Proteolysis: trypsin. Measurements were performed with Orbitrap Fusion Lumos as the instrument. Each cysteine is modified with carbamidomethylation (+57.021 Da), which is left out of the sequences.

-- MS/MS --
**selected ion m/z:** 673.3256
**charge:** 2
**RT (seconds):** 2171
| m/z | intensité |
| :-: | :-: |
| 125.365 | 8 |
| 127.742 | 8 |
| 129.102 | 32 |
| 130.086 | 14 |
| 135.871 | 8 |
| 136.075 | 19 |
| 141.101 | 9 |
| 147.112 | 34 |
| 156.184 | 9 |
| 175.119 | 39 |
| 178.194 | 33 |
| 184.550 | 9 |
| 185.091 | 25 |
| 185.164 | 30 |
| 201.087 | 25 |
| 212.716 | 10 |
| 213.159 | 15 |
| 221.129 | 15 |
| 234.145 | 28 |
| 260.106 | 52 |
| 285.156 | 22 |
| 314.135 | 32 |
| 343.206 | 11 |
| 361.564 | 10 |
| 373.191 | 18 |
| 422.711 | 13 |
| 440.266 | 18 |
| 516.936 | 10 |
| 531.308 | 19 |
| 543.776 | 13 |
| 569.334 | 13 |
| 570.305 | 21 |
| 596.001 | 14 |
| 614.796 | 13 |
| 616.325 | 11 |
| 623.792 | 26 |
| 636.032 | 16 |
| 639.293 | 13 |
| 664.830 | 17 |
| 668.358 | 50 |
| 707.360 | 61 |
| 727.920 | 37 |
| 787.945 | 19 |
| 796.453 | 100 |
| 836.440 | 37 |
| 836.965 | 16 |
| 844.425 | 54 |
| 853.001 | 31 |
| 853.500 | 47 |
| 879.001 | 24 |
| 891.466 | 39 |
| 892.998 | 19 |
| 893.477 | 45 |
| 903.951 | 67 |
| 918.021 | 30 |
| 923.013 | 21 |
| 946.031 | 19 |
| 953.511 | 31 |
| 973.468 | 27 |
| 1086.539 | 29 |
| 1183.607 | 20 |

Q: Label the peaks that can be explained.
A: 175.119 = y(1), 570.305 = y(4), 707.360 = y(5), 844.425 = y(6), 422.711 = y(6)^2, 973.468 = y(7), 1086.539 = y(8), 543.776 = y(8)^2, 623.792 = y(9)^2, 260.106 = b(2), 373.191 = b(3), 639.293 = b(5), 614.796 = y(9)-H2O^2

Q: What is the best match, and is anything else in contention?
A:
* VCIEHHTFFR, 99%

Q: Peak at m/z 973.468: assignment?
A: m/z 973.468 = y(7); the last 7 residues (EHHTFFR), charge 1+.

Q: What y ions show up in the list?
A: y1, y4, y5, y6, y7, y8 and y9.

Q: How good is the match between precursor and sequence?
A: theoretical_mz=673.3271; error=-2.3 ppm.

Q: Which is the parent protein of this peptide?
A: Band 4.1-like protein 1 (EPB41L1, Q9H4G0), residues 366 to 375.